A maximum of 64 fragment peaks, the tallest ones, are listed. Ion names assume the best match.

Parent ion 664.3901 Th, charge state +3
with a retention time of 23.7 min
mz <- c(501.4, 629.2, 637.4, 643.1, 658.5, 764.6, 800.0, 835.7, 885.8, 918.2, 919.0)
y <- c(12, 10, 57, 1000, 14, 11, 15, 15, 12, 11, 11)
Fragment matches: none
Suggested sequence: (+229.16)-K(+229.16)REELSNVLAAM(+15.99)R
Assignment confidence: high, 90%
Alternatives: n/a
Mods: a TMT 6/10/11-plex tag on the N-terminus, a TMT 6/10/11-plex tag on K1 and oxidation on M12
Elemental formula: C79[13C]8H153N23[15N]2O25S
Calculated mass: 1990.1399 Da
Share of listed intensity explained: 0%
Bond coverage: 0 of 12
Species: Mus musculus
Precursor neutral mass: 1990.148 Da

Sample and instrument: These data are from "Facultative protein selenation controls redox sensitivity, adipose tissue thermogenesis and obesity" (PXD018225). Biological source: Mus musculus. The proteins underwent trypsin digestion. Setup: LTQ Orbitrap Velos, CID. Expect fragment mass errors of up to 0.5 m/z.